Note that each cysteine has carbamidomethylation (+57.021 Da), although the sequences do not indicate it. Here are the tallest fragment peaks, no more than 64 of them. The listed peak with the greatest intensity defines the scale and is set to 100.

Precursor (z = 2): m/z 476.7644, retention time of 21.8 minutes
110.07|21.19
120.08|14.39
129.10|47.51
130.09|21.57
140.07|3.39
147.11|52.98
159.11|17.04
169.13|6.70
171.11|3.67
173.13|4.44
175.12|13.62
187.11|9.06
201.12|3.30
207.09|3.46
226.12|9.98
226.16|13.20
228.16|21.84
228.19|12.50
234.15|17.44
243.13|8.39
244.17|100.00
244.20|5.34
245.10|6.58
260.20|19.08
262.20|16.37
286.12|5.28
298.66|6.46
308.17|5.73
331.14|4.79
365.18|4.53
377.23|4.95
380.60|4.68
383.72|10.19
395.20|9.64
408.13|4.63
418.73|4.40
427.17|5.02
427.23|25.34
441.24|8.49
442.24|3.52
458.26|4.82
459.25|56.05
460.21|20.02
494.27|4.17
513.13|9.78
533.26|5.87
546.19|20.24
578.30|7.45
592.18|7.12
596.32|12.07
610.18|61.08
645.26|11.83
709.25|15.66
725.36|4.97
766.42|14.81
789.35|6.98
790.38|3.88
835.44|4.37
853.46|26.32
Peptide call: VSGLHPNTK
Confidence in the match: highly likely
Chemical formula: C41H69N13O13
Explained intensity: 44%
Backbone bonds with an ion: 5 of 8
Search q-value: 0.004
Protein match: Contactin-2 (CNTN2, Q02246)
Precursor neutral mass: 951.514 Da
Ions assigned: 110.07 is imm H, 129.10 is y1-H2O, 130.09 is y1-NH3, 147.11 is y1, 159.11 is a2, 187.11 is b2, 226.12 is b3-H2O, 298.66 is y5^2+, 308.17 is int. GLH, 383.72 is y7^2+, 395.20 is b8-NH3^2+, 427.23 is y8^2+, 441.24 is y4-H2O, 442.24 is y4-NH3, 459.25 is y4, 494.27 is b5, 578.30 is y5-H2O, 596.32 is y5, 766.42 is y7, 835.44 is y8-H2O, 853.46 is y8

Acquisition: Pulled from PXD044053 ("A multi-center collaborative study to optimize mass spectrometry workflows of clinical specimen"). Organism: Homo sapiens. Proteolytic enzyme: trypsin. The fragmentation method was HCD.